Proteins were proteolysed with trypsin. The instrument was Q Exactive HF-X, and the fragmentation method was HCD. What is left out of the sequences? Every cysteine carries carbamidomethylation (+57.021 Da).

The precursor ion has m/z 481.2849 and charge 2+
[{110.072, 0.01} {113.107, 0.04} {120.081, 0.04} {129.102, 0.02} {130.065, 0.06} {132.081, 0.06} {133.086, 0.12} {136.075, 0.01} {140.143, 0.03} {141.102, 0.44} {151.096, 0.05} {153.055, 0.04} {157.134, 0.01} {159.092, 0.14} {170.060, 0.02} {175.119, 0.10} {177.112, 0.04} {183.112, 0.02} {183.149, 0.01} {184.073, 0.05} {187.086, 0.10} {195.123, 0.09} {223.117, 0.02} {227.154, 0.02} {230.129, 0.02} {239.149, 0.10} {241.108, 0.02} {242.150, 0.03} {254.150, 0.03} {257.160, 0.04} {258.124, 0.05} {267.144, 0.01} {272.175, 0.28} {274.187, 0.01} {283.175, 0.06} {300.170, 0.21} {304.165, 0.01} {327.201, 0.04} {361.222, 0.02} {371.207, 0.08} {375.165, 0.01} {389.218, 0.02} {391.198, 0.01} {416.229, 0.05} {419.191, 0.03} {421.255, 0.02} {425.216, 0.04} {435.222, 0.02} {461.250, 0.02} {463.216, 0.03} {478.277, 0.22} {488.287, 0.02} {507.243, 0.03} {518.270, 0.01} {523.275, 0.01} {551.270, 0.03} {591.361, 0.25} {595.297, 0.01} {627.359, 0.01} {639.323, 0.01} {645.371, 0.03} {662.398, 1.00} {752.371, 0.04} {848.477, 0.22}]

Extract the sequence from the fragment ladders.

The neutral mass of the precursor (m/z 481.2849, 2+) is 960.555 Da.

We read the y series from the C-terminus, starting from water plus a proton (19.018):
y1 175.119: +156.101 = R
y2 274.187: +99.068 = V
y3 421.255: +147.068 = F
y4 478.277: +57.022 = G
y5 591.361: +113.084 = L/I
y6 662.398: +71.037 = A
y7 848.477: +186.079 = W
How far from the last y ion to MH+? 113.09 = L/I

Series: b; read from: N-terminus; start: a proton (1.007):
b2 300.170: +299.163 = a mass that would fit L/I + W
b3 371.207: +71.037 = A

Matched to IWAIGFVR, 960.555 Da calc. The ladders do not distinguish L from I.

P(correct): 99%
Explained peaks:
175.12 → y1
274.19 → y2
421.26 → y3
478.28 → y4
591.36 → y5
662.40 → y6
848.48 → y7
300.17 → b2
371.21 → b3
257.16 → y2-NH3
461.25 → y4-NH3
645.37 → y6-NH3
416.23 → y7-NH3^2
272.18 → a2
230.13 → int(WA-CO)
242.15 → int(AIG)
258.12 → int(WA)
304.17 → int(GFV)
389.22 → int(AIGF)
120.08 → imm F
159.09 → imm W